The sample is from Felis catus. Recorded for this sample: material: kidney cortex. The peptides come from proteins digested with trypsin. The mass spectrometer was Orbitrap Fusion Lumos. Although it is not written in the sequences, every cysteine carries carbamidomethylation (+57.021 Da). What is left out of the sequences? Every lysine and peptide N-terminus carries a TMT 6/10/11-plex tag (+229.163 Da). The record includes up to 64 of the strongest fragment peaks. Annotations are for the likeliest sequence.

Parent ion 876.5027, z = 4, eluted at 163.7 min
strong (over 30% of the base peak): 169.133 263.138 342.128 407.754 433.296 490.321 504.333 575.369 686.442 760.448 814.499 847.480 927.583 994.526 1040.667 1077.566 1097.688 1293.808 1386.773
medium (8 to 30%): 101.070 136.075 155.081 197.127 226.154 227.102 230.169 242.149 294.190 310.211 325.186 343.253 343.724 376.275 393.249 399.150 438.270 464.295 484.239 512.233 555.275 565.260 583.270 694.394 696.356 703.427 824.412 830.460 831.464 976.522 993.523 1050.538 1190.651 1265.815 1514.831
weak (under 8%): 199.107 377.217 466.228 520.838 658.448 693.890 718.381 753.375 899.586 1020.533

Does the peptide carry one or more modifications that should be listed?
None to report.

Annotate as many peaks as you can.
376.275 y(1)+ +K | 433.296 y(2)+ +G | 504.333 y(3)+ +A | 575.369 y(4)+ +A | 703.427 y(5)+ +Q | 760.448 y(6)+ +G | 847.480 y(7)+ +S | 976.522 y(8)+ +E | 1077.566 y(9)+ +T | 1190.651 y(10)+ +L | 1386.773 y(12)+ +PV | 693.890 y(12)++ | 1514.831 y(14)+ +GA | 343.253 b(1)+ +L | 490.321 b(2)+ +F | 686.442 b(4)+ +PV | 814.499 b(5)+ +Q | 927.583 b(6)+ +L | 1040.667 b(7)+ +L | 1097.688 b(8)+ +G | 1293.808 b(10)+ +PV | 830.460 y(7)-NH3+ | 658.448 a(4)+ | 899.586 a(6)+ | 1265.815 a(10)+ | 155.081 GP internal | 169.133 PV-CO internal | 197.127 PV internal | 199.107 PE-CO internal | 227.102 PE internal | 242.149 QL internal | 310.211 PVL internal | 325.186 PVQ internal | 342.128 PED internal | 399.150 PEDG internal | 438.270 PVQL internal | 512.233 PEDGI internal | 583.270 PEDGIA internal | 101.070 imm Q | 230.169 intact tag | 694.394 y(12)++ iso1

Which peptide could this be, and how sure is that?
LFPVQLLGPVPEDGIALGAPVLTESGQAAGK, probability 99%

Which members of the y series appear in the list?
y1, y2, y3, y4, y5, y6, y7, y8, y9, y10, y12 and y14.

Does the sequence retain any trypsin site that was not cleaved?
Zero.